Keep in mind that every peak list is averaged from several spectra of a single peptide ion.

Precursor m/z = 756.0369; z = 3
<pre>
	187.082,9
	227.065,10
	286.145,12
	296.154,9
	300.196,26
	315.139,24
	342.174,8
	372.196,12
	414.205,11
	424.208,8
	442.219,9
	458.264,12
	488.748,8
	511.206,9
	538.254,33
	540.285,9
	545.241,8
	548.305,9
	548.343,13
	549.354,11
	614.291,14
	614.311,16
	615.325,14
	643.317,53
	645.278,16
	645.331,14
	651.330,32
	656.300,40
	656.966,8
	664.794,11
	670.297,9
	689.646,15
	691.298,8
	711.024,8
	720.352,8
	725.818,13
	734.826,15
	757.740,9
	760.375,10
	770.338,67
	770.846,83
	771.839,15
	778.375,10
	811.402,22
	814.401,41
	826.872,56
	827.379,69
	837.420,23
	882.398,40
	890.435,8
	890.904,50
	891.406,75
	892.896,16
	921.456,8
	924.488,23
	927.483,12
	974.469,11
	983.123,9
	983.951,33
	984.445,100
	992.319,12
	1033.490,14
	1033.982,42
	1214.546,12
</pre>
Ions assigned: b3 (300.196) | internal VWQ (414.205) | internal QIAE (442.219) | y4 (548.343) | b5 (614.311) | y15+++ (656.300) | y10++ (670.297) | y11-H2O++ (725.818) | y11++ (734.826) | y12++ (770.338) | y12++ isotope (770.846) | y13++ (826.872) | y13++ isotope (827.379) | y6 (837.420) | y14-NH3++ (882.398) | y14++ (890.904) | y14++ isotope (891.406) | b8 (927.483) | y7 (974.469) | y15++ (983.951) | y16++ (1033.490)
Ranking:
  SIVWQIAEDYSHC(cam)EFLLR (confident)
PTMs: carbamidomethylation on C13 | Elemental formula: C103H152N26O30S | Matched intensity: 48% | Bond coverage: 10 of 17

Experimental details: Species sampled: Zea mays. Peptides were fragmented with CID.